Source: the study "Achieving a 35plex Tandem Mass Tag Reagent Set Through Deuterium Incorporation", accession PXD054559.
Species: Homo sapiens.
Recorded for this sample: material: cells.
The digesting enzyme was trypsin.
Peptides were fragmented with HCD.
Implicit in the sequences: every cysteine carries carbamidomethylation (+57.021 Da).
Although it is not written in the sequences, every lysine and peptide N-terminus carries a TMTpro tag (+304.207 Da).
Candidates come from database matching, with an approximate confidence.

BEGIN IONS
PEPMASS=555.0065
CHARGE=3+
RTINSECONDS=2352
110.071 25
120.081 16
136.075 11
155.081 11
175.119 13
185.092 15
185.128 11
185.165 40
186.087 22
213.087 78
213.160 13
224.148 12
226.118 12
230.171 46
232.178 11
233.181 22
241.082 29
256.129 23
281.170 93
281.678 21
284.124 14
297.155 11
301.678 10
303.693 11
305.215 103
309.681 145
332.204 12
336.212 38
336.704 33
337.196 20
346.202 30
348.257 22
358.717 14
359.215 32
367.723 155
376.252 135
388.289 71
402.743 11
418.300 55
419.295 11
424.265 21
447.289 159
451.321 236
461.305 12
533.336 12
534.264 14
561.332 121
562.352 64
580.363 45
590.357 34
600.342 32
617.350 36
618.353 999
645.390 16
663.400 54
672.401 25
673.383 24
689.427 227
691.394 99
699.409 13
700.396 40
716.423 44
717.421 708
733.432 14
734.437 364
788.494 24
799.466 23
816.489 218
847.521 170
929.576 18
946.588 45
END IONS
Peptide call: AVSTAIVHEK (0.70) or AVSTIAVHEK (0.05)
Fragment assignments (best match):
110.071	immonium H
185.128	int AI
185.165	int IV-CO
213.160	int IV
281.678	y2-H2O(2+)
305.215	whole tag
348.257	a1
359.215	y3(2+)
376.252	b1
451.321	y1
562.352	b3
580.363	y2
645.390	b4-H2O
663.400	b4
699.409	y3-H2O
700.396	y3-NH3
716.423	b5-H2O
717.421	y3
734.437	b5
799.466	y4-NH3
816.489	y4
847.521	b6
929.576	y5
946.588	b7